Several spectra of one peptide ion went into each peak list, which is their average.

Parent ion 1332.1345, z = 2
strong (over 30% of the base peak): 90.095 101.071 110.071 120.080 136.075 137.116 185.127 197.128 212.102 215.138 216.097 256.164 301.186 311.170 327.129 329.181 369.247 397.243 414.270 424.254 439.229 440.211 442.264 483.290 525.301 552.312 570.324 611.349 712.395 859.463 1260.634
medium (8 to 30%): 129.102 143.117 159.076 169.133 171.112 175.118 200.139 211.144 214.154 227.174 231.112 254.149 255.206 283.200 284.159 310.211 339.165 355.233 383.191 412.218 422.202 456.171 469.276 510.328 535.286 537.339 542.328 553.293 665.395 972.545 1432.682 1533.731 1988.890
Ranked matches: {"LTGGLQLPN(deam)DETGDC(cam)QLFTQ(deam)NLAR": "speculative, 15%", "LTGGLQLPN(deam)DETGDC(cam)Q(deam)LFTQNLAR": "speculative, 10%", "LTGGLQLPNDETGDC(cam)Q(deam)LFTQ(deam)NLAR": "speculative, 10%", "LTGGLQLPN(deam)DETGDC(cam)QLFTQN(deam)LAR": "speculative, 10%"}
The fragments leave the site open.
Peak annotations (first sequence):
  175.12 y1
  215.14 b2
  329.18 b4
  442.26 b5
  570.32 b6
  197.13 b2-H2O
  254.15 b3-H2O
  311.17 b4-H2O
  424.25 b5-H2O
  552.31 b6-H2O
  553.29 b6-NH3
  665.40 b7-H2O
  301.19 a4
  414.27 a5
  542.33 a6
  216.10 int(TGG)
  355.23 int(LQL)
  101.07 imm Q
  120.08 imm F

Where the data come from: In terms of species, the sample is from Escherichia coli. Dissociation method: HCD.